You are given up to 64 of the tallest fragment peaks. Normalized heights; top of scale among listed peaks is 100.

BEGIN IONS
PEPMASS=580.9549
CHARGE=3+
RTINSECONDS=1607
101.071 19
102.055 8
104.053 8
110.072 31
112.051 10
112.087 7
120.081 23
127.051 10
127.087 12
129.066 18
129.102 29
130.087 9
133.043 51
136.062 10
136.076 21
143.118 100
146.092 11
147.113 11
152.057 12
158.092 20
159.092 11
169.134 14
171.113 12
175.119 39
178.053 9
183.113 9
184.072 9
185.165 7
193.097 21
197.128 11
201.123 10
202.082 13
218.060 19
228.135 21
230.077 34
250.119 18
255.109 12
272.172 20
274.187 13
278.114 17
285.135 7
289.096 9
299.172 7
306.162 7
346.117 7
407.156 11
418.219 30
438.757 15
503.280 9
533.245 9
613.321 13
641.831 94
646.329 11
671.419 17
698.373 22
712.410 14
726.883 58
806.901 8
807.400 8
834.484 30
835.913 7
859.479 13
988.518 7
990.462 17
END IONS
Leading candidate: AGC(cam)GIGYE(cam)FSTLRPR (confidence 40%)
Annotation:
641.831 → y10++
726.883 → y12++
133.043 → C(cam) immonium
175.119 → y1
120.081 → F immonium
698.373 → y11++
136.076 → Y immonium
228.135 → int. GIG
272.172 → y2
158.092 → y1-NH3
101.071 → a2
129.066 → b2
438.757 → y7++
712.410 → y6-NH3
613.321 → y9++
859.479 → y7-NH3
407.156 → int. GYE(cam)
289.096 → b3
807.400 → y13++ isotope
806.901 → y13++
112.087 → R-NH3 immonium
346.117 → b4

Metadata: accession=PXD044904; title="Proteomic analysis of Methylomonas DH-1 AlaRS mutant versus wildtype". Sample source (organism): Methylomonas sp. Recorded for this sample: strain: DH-1; material: cells; medium: nitrate mineral salts medium with 20% methane. Proteins were subjected to digestion with trypsin. Which instrument and fragmentation? Q Exactive Plus and HCD.